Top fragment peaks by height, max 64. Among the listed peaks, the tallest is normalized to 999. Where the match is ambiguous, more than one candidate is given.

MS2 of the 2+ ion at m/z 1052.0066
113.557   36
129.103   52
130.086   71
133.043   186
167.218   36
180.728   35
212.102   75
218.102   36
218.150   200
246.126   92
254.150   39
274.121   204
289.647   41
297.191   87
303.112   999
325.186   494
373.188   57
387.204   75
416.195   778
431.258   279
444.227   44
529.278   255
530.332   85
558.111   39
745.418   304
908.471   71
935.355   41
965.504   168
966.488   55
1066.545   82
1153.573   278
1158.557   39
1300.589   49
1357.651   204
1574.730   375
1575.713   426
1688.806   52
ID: [Carbamyl]-VC[Carbamidomethyl]LIGC[Carbamidomethyl]GFSTGYGSAVNVAK
Confidence: near certain, 99%
Elemental formula: C90H143N25O29S2 | Bonds covered: 12 of 19 | Order not shown by the fragments: V1-C2, G5-C6, G7-F8, G13-A15, N17-V18, A19-K20
Fragment annotation: y1-H2O at 129.10, y1-NH3 at 130.09, imm(C(cam)) at 133.04, y2 at 218.15, internal C[Carbamidomethyl]L-CO at 246.13, internal C[Carbamidomethyl]L at 274.12, b2 at 303.11, internal C[Carbamidomethyl]LI at 387.20, b3 at 416.20, y4 at 431.26, internal C[Carbamidomethyl]LIG at 444.23, b4 at 529.28, y5 at 530.33, y8 at 745.42, y9 at 908.47, y10 at 965.50, y11 at 1066.55, y12 at 1153.57, y14 at 1357.65, y16 at 1574.73

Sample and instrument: Organism: Homo sapiens. The sample: material: liver tissue; method: LC-MS/MS, Q Exactive HF. Digestion of the proteins employed trypsin. How were the ions fragmented? By HCD.